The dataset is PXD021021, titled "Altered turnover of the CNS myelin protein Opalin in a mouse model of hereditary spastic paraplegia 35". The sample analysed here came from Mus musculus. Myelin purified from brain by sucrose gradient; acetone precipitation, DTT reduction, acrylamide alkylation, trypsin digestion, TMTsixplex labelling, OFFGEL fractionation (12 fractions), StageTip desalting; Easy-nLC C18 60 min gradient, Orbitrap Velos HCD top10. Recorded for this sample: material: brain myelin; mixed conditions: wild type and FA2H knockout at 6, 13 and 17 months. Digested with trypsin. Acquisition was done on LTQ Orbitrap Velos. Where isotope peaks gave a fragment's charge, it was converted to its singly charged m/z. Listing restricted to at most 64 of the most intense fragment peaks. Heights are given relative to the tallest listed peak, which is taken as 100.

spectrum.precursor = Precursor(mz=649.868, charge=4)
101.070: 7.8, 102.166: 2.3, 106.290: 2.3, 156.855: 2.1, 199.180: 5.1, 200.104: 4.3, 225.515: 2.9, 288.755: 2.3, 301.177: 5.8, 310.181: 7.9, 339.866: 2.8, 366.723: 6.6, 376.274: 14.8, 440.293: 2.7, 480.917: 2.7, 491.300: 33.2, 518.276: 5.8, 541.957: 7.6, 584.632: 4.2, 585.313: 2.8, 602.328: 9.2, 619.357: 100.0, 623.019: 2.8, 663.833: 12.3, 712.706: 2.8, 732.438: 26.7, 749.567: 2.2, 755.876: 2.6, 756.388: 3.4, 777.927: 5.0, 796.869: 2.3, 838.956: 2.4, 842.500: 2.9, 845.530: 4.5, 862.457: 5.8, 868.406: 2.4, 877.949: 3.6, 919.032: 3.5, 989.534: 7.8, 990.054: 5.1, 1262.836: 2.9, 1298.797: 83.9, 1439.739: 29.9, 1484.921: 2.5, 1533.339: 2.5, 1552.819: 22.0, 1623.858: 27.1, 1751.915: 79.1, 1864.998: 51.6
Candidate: YRGEYK[TMT6plex]DNALLAQLIQDK[TMT6plex]
Match probability: 0.99
Elemental formula: C111[13C]8H192N28[15N]2O34
Calculated monoisotopic mass: 2595.4426 Da
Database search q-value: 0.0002
Taxon: Mus musculus
Observed mass: 2595.443 Da
Residues the ladder does not order: Y1-A9
Fragment assignments: 101.070 is imm Q | 200.104 is int AQ | 301.177 is y3-H2O^2+ | 310.181 is y3^2+ | 366.723 is y4^2+ | 376.274 is y1 | 491.300 is y2 | 518.276 is b11^3+ | 541.957 is b12^3+ | 602.328 is y3-NH3 | 619.357 is y3 | 663.833 is b9^2+ | 732.438 is y4 | 845.530 is y5 | 989.534 is b15^2+ | 1439.739 is b10 | 1552.819 is b11 | 1623.858 is b12 | 1751.915 is b13 | 1864.998 is b14